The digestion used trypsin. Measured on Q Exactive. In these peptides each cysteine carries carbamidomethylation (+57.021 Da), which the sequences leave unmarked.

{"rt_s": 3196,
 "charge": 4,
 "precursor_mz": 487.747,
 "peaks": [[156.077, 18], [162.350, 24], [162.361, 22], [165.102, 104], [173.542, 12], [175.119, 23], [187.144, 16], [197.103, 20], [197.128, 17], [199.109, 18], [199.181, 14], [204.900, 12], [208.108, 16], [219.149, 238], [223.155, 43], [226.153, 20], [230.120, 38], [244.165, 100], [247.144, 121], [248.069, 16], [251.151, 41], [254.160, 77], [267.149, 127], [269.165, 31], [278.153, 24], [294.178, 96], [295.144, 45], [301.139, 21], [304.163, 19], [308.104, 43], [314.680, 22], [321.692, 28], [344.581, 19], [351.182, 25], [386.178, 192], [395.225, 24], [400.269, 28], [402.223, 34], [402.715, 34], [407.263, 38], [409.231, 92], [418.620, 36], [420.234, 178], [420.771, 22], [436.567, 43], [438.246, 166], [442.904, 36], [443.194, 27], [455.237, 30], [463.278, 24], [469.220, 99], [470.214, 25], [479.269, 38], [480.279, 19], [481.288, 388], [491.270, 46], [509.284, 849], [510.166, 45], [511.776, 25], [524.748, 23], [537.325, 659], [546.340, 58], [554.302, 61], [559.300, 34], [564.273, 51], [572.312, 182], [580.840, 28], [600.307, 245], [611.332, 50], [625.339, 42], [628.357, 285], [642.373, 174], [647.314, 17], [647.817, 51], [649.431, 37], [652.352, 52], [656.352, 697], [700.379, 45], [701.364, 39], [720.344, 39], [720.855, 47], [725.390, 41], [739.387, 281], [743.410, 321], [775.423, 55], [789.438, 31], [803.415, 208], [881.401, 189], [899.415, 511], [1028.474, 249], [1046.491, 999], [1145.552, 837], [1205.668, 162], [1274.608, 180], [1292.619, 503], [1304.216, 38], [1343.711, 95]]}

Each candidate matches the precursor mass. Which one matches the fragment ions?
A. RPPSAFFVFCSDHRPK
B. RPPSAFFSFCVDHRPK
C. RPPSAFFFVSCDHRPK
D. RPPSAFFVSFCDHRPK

Result: A, RPPSAFFVFCSDHRPK.

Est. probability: 0.99
Fragment annotation: y8 (1046.491), b5 (509.284), y9 (1145.552), b6 (656.352), y4 (537.325), y7 (899.415), y10 (1292.619), a5 (481.288), a6 (628.357), y6 (739.387), y8-H2O (1028.474), FV-CO internal (219.149), b7 (803.415), y7-H2O (881.401), y10-H2O (1274.608), b4-H2O (420.234), b4 (438.246), FF-CO internal (267.149), FV internal (247.144), y2 (244.165), b2 (254.160), a7 (775.423), y5 (652.352), y9-H2O 2+ (564.273), b5-H2O (491.270), FF internal (295.144), FCSD internal (510.166), FC internal (308.104), y11 2+ (720.344), y4 2+ (269.165), y3 (400.269), y2-H2O (226.153), PPSAFF internal (647.314), CS internal (248.069)